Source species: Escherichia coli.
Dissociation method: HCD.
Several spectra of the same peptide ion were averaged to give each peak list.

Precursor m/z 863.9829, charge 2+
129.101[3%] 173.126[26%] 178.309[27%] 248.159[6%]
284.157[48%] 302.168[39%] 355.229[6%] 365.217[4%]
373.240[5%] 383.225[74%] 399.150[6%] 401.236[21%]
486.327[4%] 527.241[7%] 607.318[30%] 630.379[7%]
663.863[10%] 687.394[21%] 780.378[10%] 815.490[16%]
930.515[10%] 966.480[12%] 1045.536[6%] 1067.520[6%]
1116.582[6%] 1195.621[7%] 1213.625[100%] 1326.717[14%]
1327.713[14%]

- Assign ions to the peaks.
  248.159 = y2 | 630.379 = y6 | 687.394 = y7 | 815.490 = y8 | 930.515 = y9 | 1045.536 = y10 | 1116.582 = y11 | 1213.625 = y12 | 607.318 = y12++ | 1326.717 = y13 | 663.863 = y13++ | 302.168 = b3 | 401.236 = b4 | 129.101 = y1-H2O | 1195.621 = y12-H2O | 284.157 = b3-H2O | 383.225 = b4-H2O | 173.126 = a2 | 373.240 = a4 | 399.150 = internal-PADD | 527.241 = internal-PADDK | 1327.713 = y13 isotope

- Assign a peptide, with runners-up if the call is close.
  SITVLPADDKGPVSVTK
Certainty: 99%
Not ruled out: none

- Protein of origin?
  Valine--tRNA ligase (valS, P07118), residues 852 to 868.

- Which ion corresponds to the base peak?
  The peak at m/z 1213.625 comes from y12, that is, the last 12 residues (PADDKGPVSVTK), charge 1+.

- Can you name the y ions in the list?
  y2, y6, y7, y8, y9, y10, y11, y12 and y13.

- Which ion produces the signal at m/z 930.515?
  The peak at m/z 930.515 is the ion y9, which here means the last 9 residues (DKGPVSVTK), charge 1+.